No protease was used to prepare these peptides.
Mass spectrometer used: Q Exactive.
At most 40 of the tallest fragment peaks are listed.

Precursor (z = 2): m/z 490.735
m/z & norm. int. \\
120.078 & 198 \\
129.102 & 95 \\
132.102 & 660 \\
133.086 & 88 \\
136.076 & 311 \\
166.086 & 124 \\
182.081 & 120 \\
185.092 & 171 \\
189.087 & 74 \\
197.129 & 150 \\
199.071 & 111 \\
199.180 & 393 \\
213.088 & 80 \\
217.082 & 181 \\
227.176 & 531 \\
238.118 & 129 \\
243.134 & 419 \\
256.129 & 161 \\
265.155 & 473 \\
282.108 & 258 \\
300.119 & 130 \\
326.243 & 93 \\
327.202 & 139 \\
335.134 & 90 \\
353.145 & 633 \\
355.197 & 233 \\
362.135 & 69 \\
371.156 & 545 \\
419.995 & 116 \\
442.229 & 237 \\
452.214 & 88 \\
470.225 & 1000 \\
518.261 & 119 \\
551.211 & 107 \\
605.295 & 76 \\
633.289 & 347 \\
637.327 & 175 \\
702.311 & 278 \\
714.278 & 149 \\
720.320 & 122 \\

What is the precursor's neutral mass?
979.455 Da [(m/z − 1.00728) × 2].

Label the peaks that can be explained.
{"132.102": "y1 +L", "213.088": "b2 +DP", "300.119": "b3 +S", "371.156": "b4 +A", "470.225": "b5 +V", "633.289": "b6 +Y", "720.320": "b7 +S", "243.134": "y2-H2O", "282.108": "b3-H2O", "353.145": "b4-H2O", "452.214": "b5-H2O", "702.311": "b7-H2O", "185.092": "a2", "442.229": "a5", "605.295": "a6", "189.087": "int. SE-CO", "199.071": "int. SE-H2O", "217.082": "int. SE", "238.118": "int. PSA-H2O", "256.129": "int. PSA", "355.197": "int. PSAV", "518.261": "int. PSAVY", "136.076": "Imm-Y"}

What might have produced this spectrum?
DPSAVYSEL, secure

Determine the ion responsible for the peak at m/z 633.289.
The peak at m/z 633.289 comes from b6, that is, the first 6 residues (DPSAVY), charge 1+.